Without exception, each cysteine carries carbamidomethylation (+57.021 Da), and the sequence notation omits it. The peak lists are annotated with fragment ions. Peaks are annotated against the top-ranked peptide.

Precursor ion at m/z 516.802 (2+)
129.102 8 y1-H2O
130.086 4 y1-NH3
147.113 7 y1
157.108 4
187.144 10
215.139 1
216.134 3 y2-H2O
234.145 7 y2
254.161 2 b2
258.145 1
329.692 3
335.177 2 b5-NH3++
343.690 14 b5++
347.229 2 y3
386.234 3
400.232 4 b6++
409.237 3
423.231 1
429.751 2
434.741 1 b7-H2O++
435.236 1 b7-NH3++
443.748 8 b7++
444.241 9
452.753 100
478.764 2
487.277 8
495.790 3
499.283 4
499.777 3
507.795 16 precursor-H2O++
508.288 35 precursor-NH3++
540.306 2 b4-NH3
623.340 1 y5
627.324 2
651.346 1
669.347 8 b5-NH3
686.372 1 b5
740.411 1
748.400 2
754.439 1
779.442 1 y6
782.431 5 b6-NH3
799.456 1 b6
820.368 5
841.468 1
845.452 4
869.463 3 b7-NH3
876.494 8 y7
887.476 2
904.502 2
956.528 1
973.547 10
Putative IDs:
* RPRFEISK | 99%
PTMs: none; Matched intensity: 43%; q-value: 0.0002; Observed mass: 1031.589 Da; Residues the ladder does not order: F4-E5

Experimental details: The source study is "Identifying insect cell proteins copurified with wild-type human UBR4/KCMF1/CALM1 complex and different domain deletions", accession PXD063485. Species: Trichoplusia ni. Recorded for this sample: strain: High Five cells; material: purified recombinant human UBR4/KCMF1/CALM1 complex with copurified insect proteins; extract: HisTrap affinity and size-exclusion purification. The sample was digested using trypsin. The spectra come from Orbitrap Exploris 480, and fragmentation was by HCD.